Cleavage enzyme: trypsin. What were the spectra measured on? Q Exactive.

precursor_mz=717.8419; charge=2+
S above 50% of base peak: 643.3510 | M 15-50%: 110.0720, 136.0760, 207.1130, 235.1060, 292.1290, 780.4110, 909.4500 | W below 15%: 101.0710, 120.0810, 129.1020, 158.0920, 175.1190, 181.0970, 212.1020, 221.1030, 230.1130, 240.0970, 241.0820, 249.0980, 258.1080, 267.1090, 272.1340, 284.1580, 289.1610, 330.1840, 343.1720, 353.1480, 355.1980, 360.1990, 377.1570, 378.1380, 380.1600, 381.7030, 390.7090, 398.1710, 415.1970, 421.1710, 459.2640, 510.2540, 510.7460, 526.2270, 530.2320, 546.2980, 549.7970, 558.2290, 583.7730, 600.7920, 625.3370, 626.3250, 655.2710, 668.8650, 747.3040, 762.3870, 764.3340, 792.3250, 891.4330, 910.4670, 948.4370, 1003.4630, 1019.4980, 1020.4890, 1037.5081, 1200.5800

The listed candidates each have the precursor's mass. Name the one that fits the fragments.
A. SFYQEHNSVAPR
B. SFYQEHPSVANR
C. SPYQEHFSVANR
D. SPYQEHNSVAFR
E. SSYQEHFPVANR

The peptide is SFYQEHPSVANR (B).

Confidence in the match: confident
Peaks accounted for: 175.1190 is y1; 289.1610 is y2; 360.1990 is y3; 459.2640 is y4; 546.2980 is y5; 643.3510 is y6; 780.4110 is y7; 390.7090 is y7++; 909.4500 is y8; 1037.5081 is y9; 1200.5800 is y10; 600.7920 is y10++; 235.1060 is b2; 398.1710 is b3; 526.2270 is b4; 655.2710 is b5; 792.3250 is b6; 158.0920 is y1-NH3; 272.1340 is y2-NH3; 343.1720 is y3-NH3; 625.3370 is y6-H2O; 626.3250 is y6-NH3; 381.7030 is y7-H2O++; 891.4330 is y8-H2O; 1019.4980 is y9-H2O; 1020.4890 is y9-NH3; 510.2540 is y9-H2O++; 510.7460 is y9-NH3++; 380.1600 is b3-H2O; 207.1130 is a2; 764.3340 is a6; 230.1130 is QE-CO internal; 240.0970 is QE-H2O internal; 249.0980 is EH-H2O internal; 258.1080 is QE internal; 267.1090 is EH internal; 284.1580 is PSV internal; 292.1290 is YQ internal; 355.1980 is PSVA internal; 421.1710 is YQE internal; 558.2290 is YQEH internal; 101.0710 is Imm-Q; 110.0720 is Imm-H; 120.0810 is Imm-F; 136.0760 is Imm-Y